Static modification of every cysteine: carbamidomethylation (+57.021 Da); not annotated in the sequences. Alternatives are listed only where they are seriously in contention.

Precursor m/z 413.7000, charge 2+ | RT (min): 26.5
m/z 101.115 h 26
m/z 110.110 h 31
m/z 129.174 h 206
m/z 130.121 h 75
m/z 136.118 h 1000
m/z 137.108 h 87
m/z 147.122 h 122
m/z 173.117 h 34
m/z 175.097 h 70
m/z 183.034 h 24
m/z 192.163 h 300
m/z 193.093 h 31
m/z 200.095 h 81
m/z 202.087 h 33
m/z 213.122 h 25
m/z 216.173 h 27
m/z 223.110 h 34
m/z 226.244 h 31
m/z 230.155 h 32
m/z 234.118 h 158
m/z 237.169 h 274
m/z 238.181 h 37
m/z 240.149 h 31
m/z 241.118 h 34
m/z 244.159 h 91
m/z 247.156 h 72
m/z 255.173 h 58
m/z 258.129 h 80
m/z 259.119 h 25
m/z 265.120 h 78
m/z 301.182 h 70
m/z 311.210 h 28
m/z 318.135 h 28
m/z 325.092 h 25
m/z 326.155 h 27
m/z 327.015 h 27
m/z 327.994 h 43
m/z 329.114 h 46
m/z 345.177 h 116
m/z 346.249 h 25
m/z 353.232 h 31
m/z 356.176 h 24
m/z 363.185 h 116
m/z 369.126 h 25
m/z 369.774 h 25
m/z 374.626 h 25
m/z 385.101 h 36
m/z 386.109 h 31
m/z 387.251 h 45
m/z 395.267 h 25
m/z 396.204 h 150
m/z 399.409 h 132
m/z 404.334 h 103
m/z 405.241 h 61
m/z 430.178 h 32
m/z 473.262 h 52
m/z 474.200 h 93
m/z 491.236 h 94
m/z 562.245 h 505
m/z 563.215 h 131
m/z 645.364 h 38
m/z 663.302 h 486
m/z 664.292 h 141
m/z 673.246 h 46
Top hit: YTAQESK
Reliability: 0.90
Modifications: none | Calculated monoisotopic mass: 825.3868 Da | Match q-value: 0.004 | Protein's organism: Mus musculus
Assignments:
* 265.120 = b2
* 318.135 = b3-H2O
* 345.177 = y3-H2O
* 363.185 = y3
* 491.236 = y4

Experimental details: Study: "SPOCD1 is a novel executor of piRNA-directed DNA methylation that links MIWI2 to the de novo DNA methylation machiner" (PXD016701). The sample was obtained from Mus musculus. Experimental condition: material: foetal testis; time: embryonic day 16.5; genotype: wild type; treatment: benzonase; extract: anti-HA immunoprecipitation. The proteins underwent trypsin digestion. Measured on Orbitrap Fusion Lumos (HCD).